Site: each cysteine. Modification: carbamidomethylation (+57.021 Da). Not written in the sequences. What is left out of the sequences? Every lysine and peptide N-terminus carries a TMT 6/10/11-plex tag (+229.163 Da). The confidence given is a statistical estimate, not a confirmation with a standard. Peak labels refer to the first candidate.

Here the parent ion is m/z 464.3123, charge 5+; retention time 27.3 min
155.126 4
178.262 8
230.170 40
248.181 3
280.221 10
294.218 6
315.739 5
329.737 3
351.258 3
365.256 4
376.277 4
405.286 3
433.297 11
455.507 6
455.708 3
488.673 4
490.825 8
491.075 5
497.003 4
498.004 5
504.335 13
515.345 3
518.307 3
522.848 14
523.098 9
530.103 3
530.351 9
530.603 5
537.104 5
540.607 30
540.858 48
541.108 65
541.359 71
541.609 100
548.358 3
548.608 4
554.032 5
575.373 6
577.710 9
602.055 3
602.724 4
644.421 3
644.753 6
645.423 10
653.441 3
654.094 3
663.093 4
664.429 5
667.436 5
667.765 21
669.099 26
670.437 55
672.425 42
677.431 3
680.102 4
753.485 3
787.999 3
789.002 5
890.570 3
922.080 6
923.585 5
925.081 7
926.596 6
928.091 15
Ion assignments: 376.28: y1 +K, 433.30: y2 +G, 504.34: y3 +A, 575.37: y4 +A, 672.43: y5 +P, 515.35: y6^2 +K, 530.35: y9^3 +TTK, 554.03: y10^3 +A, 577.71: y11^3 +A, 294.22: b1^2 +K, 329.74: b2^2 +A, 365.26: b3^2 +A, 230.17: cleaved tag
Best match: KAATTKKPAAGK, fairly confident, 90%
Modifications: only the fixed ones | Error: +0.9 ppm | Intensity explained: 20% | Cleavages seen: 9 of 11 | Observed mass: 2316.525 Da | Order not fixed by the main ion series: T4-K6

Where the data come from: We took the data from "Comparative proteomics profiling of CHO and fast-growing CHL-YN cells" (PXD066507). Sample source (organism): Cricetulus griseus. Sample conditions: tmt channels: CHO-K1-IgG cells, CHL-YN-IgG cells, lung tissue (triplicates); fraction: 23. Cleaved with trypsin. MS instrument: Orbitrap Fusion Lumos | fragmentation: HCD.